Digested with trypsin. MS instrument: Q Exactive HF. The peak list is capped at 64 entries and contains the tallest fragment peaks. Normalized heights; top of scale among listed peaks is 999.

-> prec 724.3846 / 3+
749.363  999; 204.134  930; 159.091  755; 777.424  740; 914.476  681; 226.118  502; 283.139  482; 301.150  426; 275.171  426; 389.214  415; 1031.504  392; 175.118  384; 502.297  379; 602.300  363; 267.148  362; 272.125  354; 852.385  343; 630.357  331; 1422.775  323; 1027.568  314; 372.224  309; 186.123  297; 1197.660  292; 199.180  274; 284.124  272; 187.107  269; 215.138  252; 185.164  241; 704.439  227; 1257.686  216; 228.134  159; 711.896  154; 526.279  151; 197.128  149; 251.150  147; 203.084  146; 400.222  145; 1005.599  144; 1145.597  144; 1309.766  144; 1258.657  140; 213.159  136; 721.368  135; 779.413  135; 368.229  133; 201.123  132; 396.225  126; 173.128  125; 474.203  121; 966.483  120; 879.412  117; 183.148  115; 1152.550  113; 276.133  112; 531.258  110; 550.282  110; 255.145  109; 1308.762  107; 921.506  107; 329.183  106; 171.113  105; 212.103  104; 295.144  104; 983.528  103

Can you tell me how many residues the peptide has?
The peptide has 20 residues.

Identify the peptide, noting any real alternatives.
KGDVMAFPQGLLHFQINAGK - 99%

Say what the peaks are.
749.363	b(7)
204.134	y(2)
777.424	y(7)
914.476	y(8)
226.118	internal PQ
283.139	b(3)-H2O
301.150	b(3)
275.171	y(3)
389.214	y(4)
1031.504	b(10)
502.297	y(5)
602.300	b(6)
272.125	internal GDV
630.357	y(6)
1422.775	y(13)
1027.568	y(9)
372.224	a(4)
186.123	b(2)
1197.660	y(11)
284.124	b(3)-NH3
187.107	y(2)-NH3
228.134	internal IN
711.896	y(13)^2
526.279	internal LHFQ
251.150	internal LH
203.084	internal MA
400.222	b(4)
721.368	a(7)
396.225	internal PQGL
276.133	internal FQ
531.258	b(5)
171.113	internal GL

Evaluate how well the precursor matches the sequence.
The expected m/z is 724.3859, making the error -1.7 ppm.

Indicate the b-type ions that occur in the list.
b2, b3, b4, b5, b6, b7 and b10.

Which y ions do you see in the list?
y2, y3, y4, y5, y6, y7, y8, y9, y11 and y13.

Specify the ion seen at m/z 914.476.
Peak at m/z 914.476, assigned y(8): the last 8 residues (HFQINAGK), charge 1+.